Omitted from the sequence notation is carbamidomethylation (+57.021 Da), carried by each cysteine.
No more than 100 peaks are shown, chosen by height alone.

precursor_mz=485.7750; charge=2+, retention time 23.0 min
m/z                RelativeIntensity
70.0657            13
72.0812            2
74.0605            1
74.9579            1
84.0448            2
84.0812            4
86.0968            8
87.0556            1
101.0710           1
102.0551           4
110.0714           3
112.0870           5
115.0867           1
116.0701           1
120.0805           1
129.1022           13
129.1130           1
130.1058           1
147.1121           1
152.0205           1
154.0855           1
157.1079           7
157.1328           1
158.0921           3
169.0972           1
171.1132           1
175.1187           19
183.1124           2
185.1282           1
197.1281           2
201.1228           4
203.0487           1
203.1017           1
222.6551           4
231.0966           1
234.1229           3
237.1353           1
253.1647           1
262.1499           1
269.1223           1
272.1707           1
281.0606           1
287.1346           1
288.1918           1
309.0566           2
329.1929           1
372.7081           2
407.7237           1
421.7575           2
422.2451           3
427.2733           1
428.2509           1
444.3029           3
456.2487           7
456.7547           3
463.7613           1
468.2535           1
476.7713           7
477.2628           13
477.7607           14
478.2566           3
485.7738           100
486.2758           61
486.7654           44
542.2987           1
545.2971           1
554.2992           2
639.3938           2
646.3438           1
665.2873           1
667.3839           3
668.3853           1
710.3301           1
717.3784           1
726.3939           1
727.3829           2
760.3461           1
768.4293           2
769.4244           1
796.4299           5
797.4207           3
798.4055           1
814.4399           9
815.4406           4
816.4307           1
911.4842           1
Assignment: RPATAGLER
Posterior probability: 99%
Not ruled out: -
Molecular formula: C40H71N15O13 | Monoisotopic mass: 969.5356 Da | Error: -0.1 ppm | Explained intensity: 70% | Precursor neutral mass: 969.535 Da | Residues the ladder does not order: A5-G6
Identified fragments: 70.0657 immonium P, 74.0605 immonium T, 84.0448 immonium E-H2O, 86.0968 immonium L/I, 102.0551 immonium E, 112.0870 immonium R-NH3, 129.1130 a1, 157.1079 y1-H2O, 158.0921 y1-NH3, 169.0972 int(PA), 171.1132 int(GL), 175.1187 y1, 237.1353 b2-NH3, 287.1346 y2-NH3, 407.7237 y8++, 456.2487 y4-H2O, 476.7713 parent-H2O++, 477.2628 parent-NH3++, 477.7607 parent-NH3++ 13C, 485.7738 parent++, 486.2758 parent++ 13C, 545.2971 y5, 554.2992 b6, 639.3938 a7, 646.3438 y6, 667.3839 b7, 668.3853 b7 13C, 717.3784 y7, 768.4293 a8, 796.4299 b8, 797.4207 y8-NH3, 814.4399 y8, 815.4406 y8 13C

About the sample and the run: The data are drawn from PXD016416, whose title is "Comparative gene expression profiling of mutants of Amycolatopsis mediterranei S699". The sample derives from Amycolatopsis mediterranei S699. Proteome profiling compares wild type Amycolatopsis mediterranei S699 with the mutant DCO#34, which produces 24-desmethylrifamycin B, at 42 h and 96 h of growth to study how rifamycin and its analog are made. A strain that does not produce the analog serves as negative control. Sample conditions: material: cells. Cleaved with trypsin. Mass spectrometer: Q Exactive.